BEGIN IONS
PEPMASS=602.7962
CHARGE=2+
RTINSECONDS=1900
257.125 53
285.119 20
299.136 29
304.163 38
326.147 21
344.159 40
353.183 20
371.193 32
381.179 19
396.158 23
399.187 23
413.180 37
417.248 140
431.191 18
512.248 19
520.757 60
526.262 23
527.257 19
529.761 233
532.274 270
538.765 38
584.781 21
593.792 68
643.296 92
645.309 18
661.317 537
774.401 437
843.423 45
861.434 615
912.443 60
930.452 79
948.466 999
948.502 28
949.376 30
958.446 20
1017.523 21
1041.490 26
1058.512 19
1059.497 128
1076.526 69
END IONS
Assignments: 257.125: b3, 304.163: y2, 326.147: b4-H2O, 344.159: b4, 413.180: b5-H2O, 417.248: y3, 431.191: b5, 526.262: b6-H2O, 529.761: y9-H2O^2, 532.274: y4, 538.765: y9^2, 593.792: p-H2O^2, 661.317: y5, 774.401: y6, 843.423: y7-H2O, 861.434: y7, 930.452: y8-H2O, 948.466: y8, 1058.512: y9-H2O, 1059.497: y9-NH3, 1076.526: y9
Candidate sequences:
- GAQSSLEDLER	0.99
Modifications: none
Elemental formula: C48H81N15O21
Precursor mass error: +3.9 ppm
Intensity explained: 87%
Bond coverage: 8 of 10
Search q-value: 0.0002

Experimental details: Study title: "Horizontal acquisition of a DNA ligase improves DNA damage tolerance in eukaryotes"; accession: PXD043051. Organism: Adineta vaga. Experimental condition: material: whole animal soluble protein extract. The protein sample was treated with trypsin for digestion. Recorded on timsTOF Pro.